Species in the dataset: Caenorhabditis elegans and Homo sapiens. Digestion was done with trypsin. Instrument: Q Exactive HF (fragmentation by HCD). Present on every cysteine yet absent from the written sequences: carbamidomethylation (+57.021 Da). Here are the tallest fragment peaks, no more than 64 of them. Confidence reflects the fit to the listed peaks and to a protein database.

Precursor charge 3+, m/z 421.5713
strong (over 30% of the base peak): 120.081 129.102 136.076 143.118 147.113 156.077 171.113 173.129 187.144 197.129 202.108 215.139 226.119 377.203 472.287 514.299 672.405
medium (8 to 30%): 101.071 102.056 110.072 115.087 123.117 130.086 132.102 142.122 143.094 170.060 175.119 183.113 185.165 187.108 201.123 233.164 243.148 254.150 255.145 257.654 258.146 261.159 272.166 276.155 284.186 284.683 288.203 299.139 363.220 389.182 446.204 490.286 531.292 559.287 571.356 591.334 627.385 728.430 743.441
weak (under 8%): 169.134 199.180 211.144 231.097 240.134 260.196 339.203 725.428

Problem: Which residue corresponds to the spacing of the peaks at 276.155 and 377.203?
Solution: The separation is 101.048, consistent with threonine (T) at residue mass 101.048.

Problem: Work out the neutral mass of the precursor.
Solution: The neutral mass is 1261.692 Da, from (m/z − 1.00728) × 3.

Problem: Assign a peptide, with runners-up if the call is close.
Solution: IPQYGITLTEK 99%

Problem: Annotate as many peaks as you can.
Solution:
ion	m/z
y1 +K	147.113
y2 +E	276.155
y3 +T	377.203
y4 +L	490.286
y5 +T	591.334
b2 +IP	211.144
b3 +Q	339.203
b5 +YG	559.287
y1-H2O	129.102
y1-NH3	130.086
y2-H2O	258.146
a5	531.292
internal PQY	389.182
internal PQYG	446.204
immonium Q	101.071
immonium E	102.056
immonium Y	136.076
Likely also present: VATVSLPR, charge 2, m/z 421.76; its peaks: b2 171.113, y1 175.119, y4 472.287, y5 571.356, y6 672.405, y7 743.441